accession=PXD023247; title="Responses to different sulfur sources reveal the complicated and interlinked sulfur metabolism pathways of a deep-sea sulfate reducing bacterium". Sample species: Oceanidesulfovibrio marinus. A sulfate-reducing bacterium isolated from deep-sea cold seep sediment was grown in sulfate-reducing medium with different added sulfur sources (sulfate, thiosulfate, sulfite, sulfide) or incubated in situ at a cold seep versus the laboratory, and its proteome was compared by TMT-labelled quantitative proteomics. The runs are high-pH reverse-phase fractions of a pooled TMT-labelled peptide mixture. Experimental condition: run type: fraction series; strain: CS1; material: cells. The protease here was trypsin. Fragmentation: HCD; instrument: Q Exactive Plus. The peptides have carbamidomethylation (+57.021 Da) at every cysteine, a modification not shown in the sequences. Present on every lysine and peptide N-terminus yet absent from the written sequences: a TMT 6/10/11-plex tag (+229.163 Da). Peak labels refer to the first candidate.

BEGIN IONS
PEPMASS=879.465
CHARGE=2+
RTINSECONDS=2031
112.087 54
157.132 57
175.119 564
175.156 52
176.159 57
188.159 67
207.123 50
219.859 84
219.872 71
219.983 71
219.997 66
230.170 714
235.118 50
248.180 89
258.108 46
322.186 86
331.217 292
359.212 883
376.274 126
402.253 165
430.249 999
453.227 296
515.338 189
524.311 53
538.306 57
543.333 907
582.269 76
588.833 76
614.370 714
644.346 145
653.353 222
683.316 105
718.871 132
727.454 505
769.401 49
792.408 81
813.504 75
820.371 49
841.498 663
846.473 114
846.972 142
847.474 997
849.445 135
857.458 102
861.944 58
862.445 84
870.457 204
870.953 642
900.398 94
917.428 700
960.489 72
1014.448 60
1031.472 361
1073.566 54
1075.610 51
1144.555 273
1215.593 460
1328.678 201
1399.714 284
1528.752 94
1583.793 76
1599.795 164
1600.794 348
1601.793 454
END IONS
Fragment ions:
- 175.119: y1 +R
- 322.186: y2 +F
- 453.227: y3 +M
- 582.269: y4 +E
- 683.316: y5 +T
- 820.371: y6 +H
- 917.428: y7 +P
- 1031.472: y8 +N
- 1144.555: y9 +L
- 1215.593: y10 +A
- 1328.678: y11 +I
- 1399.714: y12 +A
- 359.212: b1 +E
- 430.249: b2 +A
- 543.333: b3 +I
- 614.370: b4 +A
- 727.454: b5 +L
- 841.498: b6 +N
- 1075.610: b8 +PH
- 538.306: b8^2+
- 588.833: b9^2+ +T
- 653.353: b10^2+ +E
- 718.871: b11^2+ +M
- 1583.793: b12 +F
- 792.408: b12^2+
- 900.398: y7-NH3
- 1014.448: y8-NH3
- 644.346: b10-H2O^2+
- 331.217: a1
- 402.253: a2
- 515.338: a3
- 813.504: a6
- 870.457: p-H2O^2+
- 870.953: p-NH3^2+
- 207.123: int PH-CO
- 235.118: int PH
- 112.087: immonium R-NH3
- 230.170: tag ion
Proposed peptides: {"EAIALNPHTEMFR": 0.99}
PTMs: only the fixed ones | Monoisotopic mass: 1756.9133 Da | Share of listed intensity explained: 76% | Backbone bonds with an ion: 12 of 12 | Protein match: Chaperone protein HtpG (htpG, A0ABX6NKX9) | Residues: 439-451 | Precursor neutral mass: 1756.915 Da